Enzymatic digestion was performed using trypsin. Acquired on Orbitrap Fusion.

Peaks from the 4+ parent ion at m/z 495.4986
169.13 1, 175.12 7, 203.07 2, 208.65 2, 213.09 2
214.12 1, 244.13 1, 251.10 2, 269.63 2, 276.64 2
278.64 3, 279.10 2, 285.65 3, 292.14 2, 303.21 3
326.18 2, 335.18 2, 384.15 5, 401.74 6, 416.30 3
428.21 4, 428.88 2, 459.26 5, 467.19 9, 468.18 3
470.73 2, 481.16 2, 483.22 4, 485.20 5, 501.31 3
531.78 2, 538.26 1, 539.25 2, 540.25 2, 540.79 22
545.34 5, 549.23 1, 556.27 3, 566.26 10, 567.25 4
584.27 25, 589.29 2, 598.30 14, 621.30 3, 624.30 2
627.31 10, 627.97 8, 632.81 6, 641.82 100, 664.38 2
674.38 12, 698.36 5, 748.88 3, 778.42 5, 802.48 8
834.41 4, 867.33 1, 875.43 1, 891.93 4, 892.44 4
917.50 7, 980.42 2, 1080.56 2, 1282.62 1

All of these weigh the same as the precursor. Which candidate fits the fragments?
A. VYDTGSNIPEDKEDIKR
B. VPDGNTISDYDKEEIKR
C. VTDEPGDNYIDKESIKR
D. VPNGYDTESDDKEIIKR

Answer: B

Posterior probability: 0.99
Assigned peaks:
a2: 169.13
y1: 175.12
SD internal: 203.07
y3²⁺: 208.65
PD internal: 213.09
DK internal: 244.13
DY-CO internal: 251.10
DY internal: 279.10
y2: 303.21
PDGN internal: 384.15
y6²⁺: 401.74
y3: 416.30
y10³⁺: 428.21
y7²⁺: 459.26
y16⁴⁺: 470.73
SDYD internal: 481.16
b5: 483.22
PDGNT internal: 485.20
y8-H2O²⁺: 531.78
y8²⁺: 540.79
y4: 545.34
a6: 556.27
b6-H2O: 566.26
b6: 584.27
y9²⁺: 598.30
y16³⁺: 627.31
y10-H2O²⁺: 632.81
y10²⁺: 641.82
y5: 674.38
y11²⁺: 698.36
y12²⁺: 748.88
y6: 802.48
y14²⁺: 834.41
y15²⁺: 891.93
y7: 917.50
y8: 1080.56
y10: 1282.62